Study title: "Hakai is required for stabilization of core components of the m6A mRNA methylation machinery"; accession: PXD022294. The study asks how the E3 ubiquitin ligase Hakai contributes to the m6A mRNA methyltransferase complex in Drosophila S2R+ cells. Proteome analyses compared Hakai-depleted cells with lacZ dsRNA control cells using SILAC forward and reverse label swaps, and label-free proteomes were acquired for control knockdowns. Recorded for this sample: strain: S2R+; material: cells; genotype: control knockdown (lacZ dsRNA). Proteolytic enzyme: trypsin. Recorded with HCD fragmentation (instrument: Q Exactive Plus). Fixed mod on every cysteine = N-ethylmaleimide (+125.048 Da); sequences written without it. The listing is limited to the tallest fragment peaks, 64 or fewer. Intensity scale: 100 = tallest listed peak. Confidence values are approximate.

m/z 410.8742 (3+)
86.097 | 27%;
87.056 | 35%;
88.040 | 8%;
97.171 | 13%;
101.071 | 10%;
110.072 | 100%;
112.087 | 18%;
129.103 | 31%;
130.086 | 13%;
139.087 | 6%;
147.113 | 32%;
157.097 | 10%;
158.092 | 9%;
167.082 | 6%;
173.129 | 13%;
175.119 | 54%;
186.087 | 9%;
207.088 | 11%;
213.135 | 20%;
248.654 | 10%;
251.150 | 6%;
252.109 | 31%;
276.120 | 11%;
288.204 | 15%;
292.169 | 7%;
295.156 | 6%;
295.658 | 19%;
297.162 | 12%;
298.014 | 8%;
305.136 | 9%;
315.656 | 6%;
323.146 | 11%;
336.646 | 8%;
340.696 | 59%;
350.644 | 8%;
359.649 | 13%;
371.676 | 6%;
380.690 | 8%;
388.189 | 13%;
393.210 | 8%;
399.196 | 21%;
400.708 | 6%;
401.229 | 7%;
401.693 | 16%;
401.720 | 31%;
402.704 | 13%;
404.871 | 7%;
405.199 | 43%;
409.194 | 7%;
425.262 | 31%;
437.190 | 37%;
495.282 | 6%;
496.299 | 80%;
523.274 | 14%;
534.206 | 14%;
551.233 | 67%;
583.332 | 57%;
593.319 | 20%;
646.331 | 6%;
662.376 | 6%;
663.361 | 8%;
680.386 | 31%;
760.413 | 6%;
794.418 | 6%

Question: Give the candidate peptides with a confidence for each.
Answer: HNANNPSAHLR
Confidence in the match: confident
Next best: n/a

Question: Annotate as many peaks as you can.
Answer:
86.097,imm. L/I
87.056,imm. N
110.072,imm. H
112.087,imm. R-NH3
158.092,y1-NH3
175.119,y1
186.087,int(NA)
213.135,y3^2
248.654,y4^2
251.150,int(HL)
252.109,b2
276.120,b5^2
288.204,y2
292.169,y5^2
305.136,b3-H2O
323.146,b3
340.696,y6^2
359.649,b7-NH3^2
404.871,prec-H2O^3
405.199,prec-NH3^3
409.194,a4
425.262,y3
437.190,b4
496.299,y4
534.206,b5-NH3
551.233,b5
583.332,y5
662.376,y6-H2O
663.361,y6-NH3
680.386,y6